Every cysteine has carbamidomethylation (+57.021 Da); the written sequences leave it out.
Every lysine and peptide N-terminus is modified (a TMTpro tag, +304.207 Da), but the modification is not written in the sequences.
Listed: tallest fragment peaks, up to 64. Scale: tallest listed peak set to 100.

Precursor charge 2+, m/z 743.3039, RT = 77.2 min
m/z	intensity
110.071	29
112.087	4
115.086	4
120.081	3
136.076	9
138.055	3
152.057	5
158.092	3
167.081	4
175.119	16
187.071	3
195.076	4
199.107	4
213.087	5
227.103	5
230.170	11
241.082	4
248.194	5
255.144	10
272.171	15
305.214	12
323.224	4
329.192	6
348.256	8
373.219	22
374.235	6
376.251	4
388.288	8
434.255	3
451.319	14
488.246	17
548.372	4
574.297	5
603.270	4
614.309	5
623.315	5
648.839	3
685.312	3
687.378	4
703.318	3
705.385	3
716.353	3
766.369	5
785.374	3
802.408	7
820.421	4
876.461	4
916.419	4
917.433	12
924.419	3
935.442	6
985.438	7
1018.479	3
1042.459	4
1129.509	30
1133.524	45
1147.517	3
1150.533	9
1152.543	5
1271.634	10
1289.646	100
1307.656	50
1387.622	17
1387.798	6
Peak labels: 175.119 is y1 | 272.171 is y2 | 373.219 is y3 | 488.246 is y4 | 603.270 is y5 | 716.353 is y6 | 158.092 is y1-NH3 | 255.144 is y2-NH3 | 916.419 is y8-H3PO4 | 112.087 is immonium R-NH3 | 305.214 is intact tag
Leading candidate: S(ph)MS(ph)IDDTPR
Chance of being right: 0.98
Modifications: phosphorylation on S1 and phosphorylation on S3 | Chemical formula: C48[13C]7H95N13[15N]2O26P2S | Monoisotopic mass: 1484.5944 Da | Error: -0.8 ppm | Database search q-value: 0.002 | Order not shown by the fragments: S1-S3

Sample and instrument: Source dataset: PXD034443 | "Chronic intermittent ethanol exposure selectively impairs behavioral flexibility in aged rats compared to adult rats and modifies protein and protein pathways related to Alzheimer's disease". The material is from Rattus norvegicus. Conditions of this sample: material: hippocampus; time: aged (70 weeks old at start); extract: phosphopeptide enrichment; tmt mix: ethanol gavage and water gavage rats; fraction: 11. The protein sample was treated with trypsin for digestion. Data were collected on Q Exactive HF.